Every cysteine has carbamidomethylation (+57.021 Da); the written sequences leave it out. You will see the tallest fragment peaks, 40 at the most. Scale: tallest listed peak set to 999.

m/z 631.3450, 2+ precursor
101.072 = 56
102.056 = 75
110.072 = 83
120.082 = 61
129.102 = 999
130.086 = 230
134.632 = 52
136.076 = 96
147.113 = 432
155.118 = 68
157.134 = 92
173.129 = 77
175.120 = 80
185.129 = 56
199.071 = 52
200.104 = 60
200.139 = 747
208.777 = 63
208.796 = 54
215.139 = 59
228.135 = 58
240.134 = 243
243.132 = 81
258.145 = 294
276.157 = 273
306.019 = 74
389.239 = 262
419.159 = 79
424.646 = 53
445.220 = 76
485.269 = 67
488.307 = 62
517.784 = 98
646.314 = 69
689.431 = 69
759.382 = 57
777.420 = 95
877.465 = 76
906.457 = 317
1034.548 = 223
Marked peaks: 129.102 (y1-H2O), 200.139 (a2), 147.113 (y1), 906.457 (y8), 258.145 (y2-H2O), 276.157 (y2), 389.239 (y3), 130.086 (y1-NH3), 1034.548 (y9), 517.784 (y9^2), 777.420 (y7), 243.132 (LE internal), 419.159 (ESMA internal), 445.220 (y8-NH3^2), 102.056 (immonium E), 485.269 (b4), 488.307 (y4), 215.139 (LE-CO internal), 228.135 (b2)
Sequence: NLKESMAVLEK
ID confidence: confident, 99%
Calculated mass: 1260.6748 Da
Share of listed intensity explained: 74%
Source protein: Calcium-binding protein 39 (CAB39, Q9Y376)
Stretches of unproven order: N1-L2, S5-A7

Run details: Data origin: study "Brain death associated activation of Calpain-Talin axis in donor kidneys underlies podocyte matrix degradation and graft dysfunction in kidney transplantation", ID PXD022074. Sample species: Homo sapiens. The study asks whether proteolytic degradation of podocyte cytoskeletal proteins in kidneys donated after brain death relates to post-transplant graft dysfunction. Pooled donor kidney biopsies from suboptimal and good outcome groups were separated by SDS-PAGE, and gel lanes were cut into slices for protein topography and migration analysis (PROTOMAP). Each pool was run in two aliquot lanes. Biopsies homogenised in RIPA with inhibitors; pools of five per outcome separated by SDS-PAGE, lanes cut into horizontal slices, in-gel reduction, alkylation and trypsin digestion; nano-UHPLC-MS/MS on Q Exactive HF, label-free. Sample conditions: run type: fraction series; material: kidney cortex biopsy, pooled; fraction: gel slice 16. The digestion used trypsin. Acquisition instrument: Q Exactive HF.